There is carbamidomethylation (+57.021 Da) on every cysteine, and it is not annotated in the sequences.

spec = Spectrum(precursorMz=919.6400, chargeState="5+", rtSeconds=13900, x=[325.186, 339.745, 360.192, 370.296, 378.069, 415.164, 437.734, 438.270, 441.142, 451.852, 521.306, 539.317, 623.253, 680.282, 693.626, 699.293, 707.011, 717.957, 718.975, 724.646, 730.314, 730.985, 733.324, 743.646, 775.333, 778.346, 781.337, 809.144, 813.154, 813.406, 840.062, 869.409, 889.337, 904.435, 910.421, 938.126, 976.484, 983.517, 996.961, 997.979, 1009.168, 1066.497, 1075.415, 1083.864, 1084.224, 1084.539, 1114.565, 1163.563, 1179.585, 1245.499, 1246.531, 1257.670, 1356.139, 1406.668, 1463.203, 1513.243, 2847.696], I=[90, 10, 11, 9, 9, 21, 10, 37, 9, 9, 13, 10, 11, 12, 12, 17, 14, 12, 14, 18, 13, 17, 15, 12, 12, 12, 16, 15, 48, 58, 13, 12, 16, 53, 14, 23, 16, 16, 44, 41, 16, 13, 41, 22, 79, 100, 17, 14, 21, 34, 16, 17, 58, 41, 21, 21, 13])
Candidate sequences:
1) EAMQQADDWLGVPQVITPEEIIHPDVDEHSVMTYLSQFPK picked at isotope +1, probability 45%
2) EAMQQADDWLGVPQ(+0.98)VITPEEIIHPDVDEHSVMTYLSQFPK, probability 45%
The extra dalton could be deamidation or an isotope peak.
From protein: Filamin-B (FLNB, O75369); Position in protein: 200-239; Protein's organism: Homo sapiens; Observed mass: 4593.164 Da (M+1 peak)
Fragment matches under the best match:
983.517  y_8
1114.565  y_9
996.961  y_17^2+
1356.139  y_23^2+
904.435  y_23^3+
1406.668  y_24^2+
938.126  y_24^3+
1463.203  y_25^2+
1083.864  y_28^3+
889.337  b_8
1075.415  b_9
1245.499  b_11
325.186  int VPQ
438.270  int PQVI
539.317  int PQVIT

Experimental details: The sample is from Homo sapiens. Sample details: material: cultured cells; medium: RPMI 1640 with 10% fetal calf serum. Cleaved with trypsin. Fragmentation type: HCD.